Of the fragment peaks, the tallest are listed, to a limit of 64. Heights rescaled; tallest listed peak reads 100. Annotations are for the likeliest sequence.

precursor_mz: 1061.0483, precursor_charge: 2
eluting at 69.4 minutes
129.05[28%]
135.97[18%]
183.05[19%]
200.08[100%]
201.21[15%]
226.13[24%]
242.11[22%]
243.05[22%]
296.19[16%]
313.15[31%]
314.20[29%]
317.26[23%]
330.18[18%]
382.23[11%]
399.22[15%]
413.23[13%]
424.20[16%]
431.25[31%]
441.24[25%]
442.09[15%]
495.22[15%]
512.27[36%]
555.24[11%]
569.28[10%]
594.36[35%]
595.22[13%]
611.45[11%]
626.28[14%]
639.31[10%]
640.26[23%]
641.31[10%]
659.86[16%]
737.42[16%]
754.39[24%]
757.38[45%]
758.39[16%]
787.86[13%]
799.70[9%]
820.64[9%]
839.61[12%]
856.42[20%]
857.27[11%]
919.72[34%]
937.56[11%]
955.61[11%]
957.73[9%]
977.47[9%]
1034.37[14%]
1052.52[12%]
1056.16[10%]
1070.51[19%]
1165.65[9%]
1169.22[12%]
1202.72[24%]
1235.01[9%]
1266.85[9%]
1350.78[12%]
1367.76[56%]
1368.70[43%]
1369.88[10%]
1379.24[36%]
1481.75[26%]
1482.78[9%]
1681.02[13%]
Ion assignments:
m/z 317.26: y3 +KGL
m/z 431.25: y4 +N
m/z 594.36: y5 +Y
m/z 757.38: y6 +Y
m/z 856.42: y7 +V
m/z 955.61: y8 +V
m/z 1070.51: y9 +D
m/z 1367.76: y12 +PSI
m/z 1481.75: y13 +N
m/z 200.08: b2 +AQ
m/z 313.15: b3 +I
m/z 441.24: b4 +Q
m/z 512.27: b5 +A
m/z 640.26: b6 +Q
m/z 754.39: b7 +N
m/z 937.56: y8-H2O
m/z 1165.65: y10-H2O
m/z 1350.78: y12-NH3
m/z 183.05: b2-NH3
m/z 296.19: b3-NH3
m/z 424.20: b4-NH3
m/z 495.22: b5-NH3
m/z 737.42: b7-NH3
m/z 413.23: a4 or y4-H2O
m/z 135.97: imm(Y)
m/z 595.22: y5 isotope
m/z 641.31: b6 isotope
m/z 758.39: y6 isotope
m/z 857.27: y7 isotope
m/z 1368.70: y12 isotope
m/z 1482.78: y13 isotope
Assignment: AQIQAQNPSIDVVYYNKGL (prob. 99%)
Mods: none
Calculated mass: 2120.0902 Da
Error: -3.9 ppm
Matched intensity: 59%
Bond coverage: 13 of 18
From protein: Sideroflexin-3 (Sfxn3, Q91V61)
Measured neutral mass: 2120.082 Da
Order not shown by the fragments: A1-Q2, P8-I10, K17-L19

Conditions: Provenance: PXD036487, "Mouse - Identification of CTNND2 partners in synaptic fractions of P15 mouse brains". Taxonomy: Mus musculus. Conditions of this sample: strain: Swiss; material: brain synaptic membrane fraction; time: postnatal day 15. Enzyme used for proteolysis: trypsin. Instrument used: Orbitrap Fusion. Fragmentation used: HCD. Fragment m/z values are accurate only to about 0.5.